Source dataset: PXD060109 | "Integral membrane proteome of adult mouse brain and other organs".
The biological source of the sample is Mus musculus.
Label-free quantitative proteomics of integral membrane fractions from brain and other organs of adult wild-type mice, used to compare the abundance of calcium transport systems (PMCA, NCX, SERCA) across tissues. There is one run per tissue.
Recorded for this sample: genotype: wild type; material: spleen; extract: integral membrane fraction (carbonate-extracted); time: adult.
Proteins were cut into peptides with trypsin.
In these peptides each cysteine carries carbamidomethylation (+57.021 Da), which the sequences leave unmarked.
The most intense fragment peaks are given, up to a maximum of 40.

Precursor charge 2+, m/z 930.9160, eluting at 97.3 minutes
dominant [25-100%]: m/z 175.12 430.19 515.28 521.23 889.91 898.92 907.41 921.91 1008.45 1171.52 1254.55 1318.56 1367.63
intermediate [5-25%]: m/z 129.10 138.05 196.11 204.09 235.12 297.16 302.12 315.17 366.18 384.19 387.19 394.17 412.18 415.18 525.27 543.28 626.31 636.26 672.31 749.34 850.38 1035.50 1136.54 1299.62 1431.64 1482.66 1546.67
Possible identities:
  (+27.99)-KGTDIM(+15.99)YTGTLDCWR, 0.65
  K(+27.99)GTDIM(+15.99)YTGTLDCWR, 0.20
Protein: ADP/ATP translocase 2 (Slc25a5, P51881)
Residues: 245-259
Protein's organism: Mus musculus
Neutral mass: 1859.817 Da
Annotated peaks (best match): 129.10 is a1; 175.12 is y1; 196.11 is b2-18; 297.16 is b3-18; 315.17 is b3; 387.19 is int. GTDI; 412.18 is b4-18; 430.19 is b4; 515.28 is a5; 521.23 is y3; 525.27 is b5-18; 543.28 is b5; 626.31 is b6-64; 636.26 is y4; 672.31 is b6-18; 749.34 is y5; 850.38 is y6; 898.92 is prec-64(2+); 907.41 is y7; 921.91 is prec-18(2+); 1008.45 is y8; 1171.52 is y9; 1254.55 is y10-64; 1318.56 is y10; 1367.63 is y11-64; 1431.64 is y11; 1482.66 is y12-64; 1546.67 is y12